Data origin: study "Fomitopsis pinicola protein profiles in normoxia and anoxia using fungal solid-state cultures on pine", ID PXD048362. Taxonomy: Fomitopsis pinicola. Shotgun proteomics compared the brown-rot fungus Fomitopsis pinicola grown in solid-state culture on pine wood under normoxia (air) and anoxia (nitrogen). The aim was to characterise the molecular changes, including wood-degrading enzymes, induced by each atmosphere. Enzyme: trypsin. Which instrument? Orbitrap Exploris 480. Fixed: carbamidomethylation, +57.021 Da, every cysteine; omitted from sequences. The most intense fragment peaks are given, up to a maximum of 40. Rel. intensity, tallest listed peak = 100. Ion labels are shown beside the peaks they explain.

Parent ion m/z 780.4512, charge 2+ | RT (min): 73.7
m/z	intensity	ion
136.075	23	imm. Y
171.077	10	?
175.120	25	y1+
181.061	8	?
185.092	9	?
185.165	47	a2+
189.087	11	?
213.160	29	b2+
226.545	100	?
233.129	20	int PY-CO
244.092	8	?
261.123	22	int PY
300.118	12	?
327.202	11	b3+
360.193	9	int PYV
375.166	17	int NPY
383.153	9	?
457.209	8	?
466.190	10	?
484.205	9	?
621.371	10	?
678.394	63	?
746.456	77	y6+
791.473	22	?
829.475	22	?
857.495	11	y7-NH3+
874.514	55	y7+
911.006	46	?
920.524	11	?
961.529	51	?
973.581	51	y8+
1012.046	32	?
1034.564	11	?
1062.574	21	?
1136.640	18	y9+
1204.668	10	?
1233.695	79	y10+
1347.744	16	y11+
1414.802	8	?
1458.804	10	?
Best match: LVNPYVQPVLYVR, probability 0.99
Mods: none
Chemical formula: C75H118N18O18
Share of listed intensity explained: 50%
Cleavages seen: 7 of 12
Source protein: NAD binding dehydrogenase (FOMPIDRAFT_1021223, S8ETQ8)
Position in protein: 363-375
Neutral mass: 1558.888 Da
Order taken from the database: L1-V2, P8-V12